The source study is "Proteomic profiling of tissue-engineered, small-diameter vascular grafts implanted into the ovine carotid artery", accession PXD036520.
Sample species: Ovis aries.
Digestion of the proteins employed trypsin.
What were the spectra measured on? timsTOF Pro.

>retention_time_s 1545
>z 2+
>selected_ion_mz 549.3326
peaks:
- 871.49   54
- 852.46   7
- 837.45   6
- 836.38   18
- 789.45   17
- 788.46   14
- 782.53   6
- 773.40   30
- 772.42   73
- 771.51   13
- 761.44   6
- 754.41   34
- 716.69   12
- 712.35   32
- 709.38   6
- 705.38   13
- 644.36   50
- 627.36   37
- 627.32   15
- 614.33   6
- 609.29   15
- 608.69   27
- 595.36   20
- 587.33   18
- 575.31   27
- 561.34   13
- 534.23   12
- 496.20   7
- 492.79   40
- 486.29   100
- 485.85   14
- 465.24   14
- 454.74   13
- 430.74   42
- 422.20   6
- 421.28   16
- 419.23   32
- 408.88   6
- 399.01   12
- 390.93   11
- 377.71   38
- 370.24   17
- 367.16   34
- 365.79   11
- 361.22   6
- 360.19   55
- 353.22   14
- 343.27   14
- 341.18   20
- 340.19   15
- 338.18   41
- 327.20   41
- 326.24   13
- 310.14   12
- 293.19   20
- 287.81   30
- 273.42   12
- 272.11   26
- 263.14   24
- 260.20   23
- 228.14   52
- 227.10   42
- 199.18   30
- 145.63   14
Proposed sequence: LLVQGTPELK
Est. probability: 0.99
Lower-ranked matches: none
Modifications: none
Monoisotopic mass: 1096.6492 Da
Precursor error: +1.3 ppm
Explained intensity: 31%
Observed mass: 1096.651 Da
Residues whose order the peaks leave open: P7-E8, L9-K10
Matched peaks:
y2 260.20
y4 486.29
y5 587.33
y6 644.36
y7 772.42
y8 871.49
y9 2+ 492.79
b3 326.24
y6-NH3 627.32
y7-H2O 754.41
y7-H2O 2+ 377.71